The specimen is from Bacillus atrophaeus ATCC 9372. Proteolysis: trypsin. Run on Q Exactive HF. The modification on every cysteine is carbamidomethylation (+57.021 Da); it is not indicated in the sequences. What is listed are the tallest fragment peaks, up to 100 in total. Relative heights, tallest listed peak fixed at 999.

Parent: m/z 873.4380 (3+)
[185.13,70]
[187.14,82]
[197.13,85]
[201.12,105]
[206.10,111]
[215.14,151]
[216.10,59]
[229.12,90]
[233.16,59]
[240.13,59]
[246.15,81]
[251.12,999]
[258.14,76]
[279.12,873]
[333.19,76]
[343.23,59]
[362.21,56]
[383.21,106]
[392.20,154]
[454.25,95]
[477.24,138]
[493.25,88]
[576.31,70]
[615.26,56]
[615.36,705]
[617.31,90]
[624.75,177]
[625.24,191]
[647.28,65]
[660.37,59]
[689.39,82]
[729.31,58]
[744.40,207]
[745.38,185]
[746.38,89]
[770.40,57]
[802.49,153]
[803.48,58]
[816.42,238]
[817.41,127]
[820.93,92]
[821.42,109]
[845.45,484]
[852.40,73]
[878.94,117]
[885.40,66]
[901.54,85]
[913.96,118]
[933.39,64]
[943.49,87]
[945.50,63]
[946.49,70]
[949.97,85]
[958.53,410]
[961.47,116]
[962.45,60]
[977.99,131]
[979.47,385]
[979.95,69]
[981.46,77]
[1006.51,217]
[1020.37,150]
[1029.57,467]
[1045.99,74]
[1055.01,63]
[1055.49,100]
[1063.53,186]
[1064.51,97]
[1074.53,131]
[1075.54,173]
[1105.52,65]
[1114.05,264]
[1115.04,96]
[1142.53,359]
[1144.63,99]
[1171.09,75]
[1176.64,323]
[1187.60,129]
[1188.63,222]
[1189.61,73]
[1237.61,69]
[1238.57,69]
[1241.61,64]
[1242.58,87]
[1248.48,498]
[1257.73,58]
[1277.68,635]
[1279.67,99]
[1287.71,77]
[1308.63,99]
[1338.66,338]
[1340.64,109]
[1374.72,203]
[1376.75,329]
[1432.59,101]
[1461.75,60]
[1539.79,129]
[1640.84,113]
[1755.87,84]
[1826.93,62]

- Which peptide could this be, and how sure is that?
  * MFITNGGAADTYVTFALTEPGKGTR	almost certain

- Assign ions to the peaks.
  AL internal 185.13 | IT-CO internal 187.14 | IT-H2O internal 197.13 | VT internal 201.12 | IT internal 215.14 | TN internal 216.10 | a2 251.12 | b2 279.12 | y3 333.19 | FIT internal 362.21 | b3 392.20 | b4 493.25 | y6 615.36 | b6-NH3 647.28 | y7 744.40 | y15++ 820.93 | y8 845.45 | y17++ 913.96 | y9 958.53 | y19++ 977.99 | y20++ 1006.51 | y10 1029.57 | y21-NH3++ 1055.01 | y21++ 1063.53 | y22-NH3++ 1105.52 | y22++ 1114.05 | y11 1176.64 | y12 1277.68 | y13 1376.75 | y14 1539.79 | y15 1640.84 | y16 1755.87 | y17 1826.93

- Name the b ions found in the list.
  b2, b3 and b4.

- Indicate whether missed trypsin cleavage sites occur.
  Count: 1. Location: after K22.

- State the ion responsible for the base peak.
  m/z: 251.12 | Ion: a2 | Description: the first 2 residues (MF), charge 1+, minus CO

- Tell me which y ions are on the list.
  y3, y6, y7, y8, y9, y10, y11, y12, y13, y14, y15, y16, y17, y19, y20, y21 and y22.